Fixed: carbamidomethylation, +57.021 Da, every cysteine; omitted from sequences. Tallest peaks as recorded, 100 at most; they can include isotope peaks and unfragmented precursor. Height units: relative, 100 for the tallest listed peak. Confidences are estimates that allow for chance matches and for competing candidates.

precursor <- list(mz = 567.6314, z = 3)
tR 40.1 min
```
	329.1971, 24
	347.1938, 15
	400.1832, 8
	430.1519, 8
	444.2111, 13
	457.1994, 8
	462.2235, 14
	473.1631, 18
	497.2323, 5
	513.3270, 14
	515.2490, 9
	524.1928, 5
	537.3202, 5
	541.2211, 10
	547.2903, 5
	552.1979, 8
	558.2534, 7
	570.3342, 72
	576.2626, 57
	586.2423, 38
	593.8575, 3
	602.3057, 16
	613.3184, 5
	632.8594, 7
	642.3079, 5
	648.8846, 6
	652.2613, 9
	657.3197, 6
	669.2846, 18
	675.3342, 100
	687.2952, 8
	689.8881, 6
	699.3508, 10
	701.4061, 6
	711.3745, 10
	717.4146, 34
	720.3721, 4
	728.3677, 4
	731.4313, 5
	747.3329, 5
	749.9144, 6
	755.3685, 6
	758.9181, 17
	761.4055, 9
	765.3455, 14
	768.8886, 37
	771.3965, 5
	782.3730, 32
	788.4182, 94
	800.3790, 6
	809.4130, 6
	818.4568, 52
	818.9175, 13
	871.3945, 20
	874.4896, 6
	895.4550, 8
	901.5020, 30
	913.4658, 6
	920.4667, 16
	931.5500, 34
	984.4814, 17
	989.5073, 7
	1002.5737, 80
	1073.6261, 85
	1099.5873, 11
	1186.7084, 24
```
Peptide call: [+27.9949]-ISNNEITILVNDAEK, probability 45%; IS[+27.9949]NNEITILVNDAEK, probability 35%
Ions assigned, assuming the first:
- 347.1938: y3
- 462.2235: y4
- 576.2626: y5
- 675.3342: y6
- 788.4182: y7
- 901.5020: y8
- 457.1994: b4
- 586.2423: b5
- 800.3790: b7
- 913.4658: b8
- 444.2111: y4-H2O
- 558.2534: y5-H2O
- 657.3197: y6-H2O
- 771.3965: y7-NH3
- 728.3677: y13-NH3 2+
- 782.3730: b7-H2O
- 895.4550: b8-H2O
- 400.1832: internal VNDA

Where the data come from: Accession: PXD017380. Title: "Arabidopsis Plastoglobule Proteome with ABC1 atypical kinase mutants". Sample source (organism): Arabidopsis thaliana. Sample details: strain: Col-0; time: 2.5 weeks growth; medium: soil, 16 hour photoperiod. The proteins were cleaved with trypsin. MS/MS acquired on Q Exactive.